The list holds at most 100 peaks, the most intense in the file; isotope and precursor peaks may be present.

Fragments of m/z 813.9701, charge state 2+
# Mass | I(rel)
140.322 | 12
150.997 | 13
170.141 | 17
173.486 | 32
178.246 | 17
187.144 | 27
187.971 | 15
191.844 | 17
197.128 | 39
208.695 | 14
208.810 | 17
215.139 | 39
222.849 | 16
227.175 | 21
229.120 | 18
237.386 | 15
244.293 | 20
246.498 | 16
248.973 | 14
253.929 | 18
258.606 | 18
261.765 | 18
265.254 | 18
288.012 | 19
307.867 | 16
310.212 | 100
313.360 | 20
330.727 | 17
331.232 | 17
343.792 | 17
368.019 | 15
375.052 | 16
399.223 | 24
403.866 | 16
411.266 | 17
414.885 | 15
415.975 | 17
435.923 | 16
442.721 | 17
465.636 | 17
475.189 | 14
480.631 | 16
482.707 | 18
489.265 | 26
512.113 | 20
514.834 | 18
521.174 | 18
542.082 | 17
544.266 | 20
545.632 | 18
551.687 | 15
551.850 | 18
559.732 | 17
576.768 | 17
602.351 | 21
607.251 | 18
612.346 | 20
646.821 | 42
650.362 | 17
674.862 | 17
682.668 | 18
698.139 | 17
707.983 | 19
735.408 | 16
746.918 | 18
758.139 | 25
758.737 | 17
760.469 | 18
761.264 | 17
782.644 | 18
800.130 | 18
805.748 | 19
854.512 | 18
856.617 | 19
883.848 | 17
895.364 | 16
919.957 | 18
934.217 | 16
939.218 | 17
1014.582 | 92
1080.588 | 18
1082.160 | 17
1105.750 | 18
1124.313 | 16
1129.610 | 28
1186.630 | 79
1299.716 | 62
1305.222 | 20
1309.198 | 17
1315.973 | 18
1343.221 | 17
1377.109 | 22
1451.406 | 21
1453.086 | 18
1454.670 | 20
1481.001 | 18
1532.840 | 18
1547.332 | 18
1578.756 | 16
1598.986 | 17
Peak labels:
- 489.27: y5
- 602.35: y6 +L
- 1014.58: y10
- 1129.61: y11 +D
- 1186.63: y12 +G
- 1299.72: y13 +L
- 650.36: y13 2+
- 215.14: b2 +IT
- 197.13: b2-H2O
- 310.21: b3-H2O
- 187.14: a2
- 399.22: int(LLGD)
Peptide: ITLLGDPTTILAEAAK
Reliability: fairly high, 90%
Modifications: none
Elemental formula: C73H127N17O24
Theoretical neutral mass: 1625.9240 Da
Explained intensity: 26%
Protein's organism: Chlamydomonas reinhardtii
Order not shown by the fragments: I1-T2, P7-I10, A12-K16

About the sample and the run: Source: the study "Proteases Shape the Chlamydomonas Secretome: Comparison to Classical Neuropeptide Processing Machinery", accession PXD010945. The analysed material came from Chlamydomonas reinhardtii. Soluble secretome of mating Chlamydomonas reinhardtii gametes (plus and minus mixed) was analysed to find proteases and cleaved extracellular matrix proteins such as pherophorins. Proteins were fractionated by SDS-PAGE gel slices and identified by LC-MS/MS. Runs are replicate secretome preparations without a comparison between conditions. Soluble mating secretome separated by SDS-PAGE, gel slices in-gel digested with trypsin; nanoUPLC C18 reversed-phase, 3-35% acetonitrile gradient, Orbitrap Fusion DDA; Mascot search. Recorded for this sample: material: soluble secretome of mating gametes; extract: SDS-PAGE gel slice, tryptic digest. The protease here was trypsin. MS instrument: Orbitrap Fusion.